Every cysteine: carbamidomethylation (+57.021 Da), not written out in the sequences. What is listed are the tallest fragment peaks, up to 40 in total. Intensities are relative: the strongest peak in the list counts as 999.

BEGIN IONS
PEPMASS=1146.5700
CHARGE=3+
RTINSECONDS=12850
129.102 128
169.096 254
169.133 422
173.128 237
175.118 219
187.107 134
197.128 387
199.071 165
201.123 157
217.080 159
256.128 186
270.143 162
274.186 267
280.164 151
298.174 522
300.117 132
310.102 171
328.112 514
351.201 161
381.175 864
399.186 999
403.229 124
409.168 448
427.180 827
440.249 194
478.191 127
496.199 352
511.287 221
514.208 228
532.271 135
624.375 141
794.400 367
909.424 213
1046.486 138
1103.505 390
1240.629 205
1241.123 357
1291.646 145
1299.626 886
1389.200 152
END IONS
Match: QDTVSEPVTPASLAALQSDVQPVGHDYVEEVR picked at isotope +1
Confidence in the match: fairly high
PTMs: none
Formula: C148H234N40O54
Matched intensity: 54%
Organism: Homo sapiens
Peak assignments: 175.118 y1, 256.128 internal-PAS, 270.143 internal-TPA, 274.186 y2, 280.164 internal-PVT-H2O, 298.174 internal-PVT, 328.112 b3-NH3, 403.229 y3, 427.180 b4-NH3, 440.249 internal-PASLA, 511.287 internal-PASLAA, 514.208 b5-NH3, 532.271 y4, 794.400 y6, 909.424 y7, 1046.486 y8, 1103.505 y9, 1240.629 y23++, 1241.123 y23++ isotope, 1299.626 y11, 1389.200 y26++

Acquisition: Sample source (organism): Homo sapiens. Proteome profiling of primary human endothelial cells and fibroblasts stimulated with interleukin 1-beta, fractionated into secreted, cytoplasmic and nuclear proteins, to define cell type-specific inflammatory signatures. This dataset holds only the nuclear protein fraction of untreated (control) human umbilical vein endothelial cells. Sample details: strain: primary human umbilical vein endothelial cells (HUVEC); material: cells; extract: nuclear protein fraction; treatment: untreated control; method: Q Exactive, data-dependent label-free. Cleaved with trypsin. The method of fragmentation was HCD.